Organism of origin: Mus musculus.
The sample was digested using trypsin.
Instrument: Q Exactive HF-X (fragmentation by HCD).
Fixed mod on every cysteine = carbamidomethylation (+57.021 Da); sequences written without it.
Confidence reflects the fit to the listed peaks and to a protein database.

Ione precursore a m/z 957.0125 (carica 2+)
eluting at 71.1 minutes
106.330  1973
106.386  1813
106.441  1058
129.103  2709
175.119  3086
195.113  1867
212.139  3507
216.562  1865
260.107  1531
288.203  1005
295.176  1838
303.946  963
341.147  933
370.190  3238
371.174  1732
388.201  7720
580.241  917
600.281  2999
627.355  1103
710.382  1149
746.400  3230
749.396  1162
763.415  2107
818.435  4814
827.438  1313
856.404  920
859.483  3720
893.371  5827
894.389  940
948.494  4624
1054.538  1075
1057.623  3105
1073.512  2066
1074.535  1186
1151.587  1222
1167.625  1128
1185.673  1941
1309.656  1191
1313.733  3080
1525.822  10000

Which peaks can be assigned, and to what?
[(175.119, "y1 +R"), (288.203, "y2 +I"), (746.400, "y6"), (859.483, "y7 +I"), (1057.623, "y9 +VV"), (1185.673, "y10 +Q"), (1313.733, "y11 +Q"), (1525.822, "y13 +PD"), (763.415, "y13++"), (827.438, "y14++ +Q"), (388.201, "b3 +KMQ"), (600.281, "b5 +PD"), (856.404, "b7 +QQ"), (1054.538, "b9 +VV"), (1167.625, "b10 +I"), (818.435, "y14-H2O++"), (370.190, "b3-H2O"), (371.174, "b3-NH3"), (948.494, "precursor-NH3++"), (260.107, "internal MQ"), (341.147, "internal QPD")]

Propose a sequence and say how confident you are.
KMQPDQQVVINCAIIR, probability 0.99

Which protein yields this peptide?
Vasodilator-stimulated phosphoprotein (Vasp, P70460), residues 53 to 68.

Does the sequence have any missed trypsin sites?
1 altogether: after K1.